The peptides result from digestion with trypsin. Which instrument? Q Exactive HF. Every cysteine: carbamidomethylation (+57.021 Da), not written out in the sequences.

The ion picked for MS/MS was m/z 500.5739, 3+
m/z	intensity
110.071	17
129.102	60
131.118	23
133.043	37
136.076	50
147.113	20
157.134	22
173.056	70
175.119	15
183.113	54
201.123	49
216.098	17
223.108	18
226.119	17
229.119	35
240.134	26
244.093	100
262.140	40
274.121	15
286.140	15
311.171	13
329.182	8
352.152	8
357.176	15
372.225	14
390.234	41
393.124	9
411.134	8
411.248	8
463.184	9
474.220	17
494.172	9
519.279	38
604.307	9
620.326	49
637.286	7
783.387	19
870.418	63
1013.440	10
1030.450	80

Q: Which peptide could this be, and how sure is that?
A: LDGALCSYTEKDK (high)

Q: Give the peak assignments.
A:
mz,ion
129.102,y1-H2O
133.043,imm C(cam)
136.076,imm Y
147.113,y1
173.056,int. DG
201.123,a2
229.119,b2
244.093,int. DGA
262.140,y2
274.121,int. LC
286.140,b3
329.182,a4
352.152,int. SYT
357.176,b4
372.225,y3-H2O
390.234,y3
393.124,int. CSY-H2O
411.134,int. CSY
474.220,int. TEKD
519.279,y4
620.326,y5
783.387,y6
870.418,y7
1030.450,y8

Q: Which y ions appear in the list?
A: y1, y2, y3, y4, y5, y6, y7 and y8.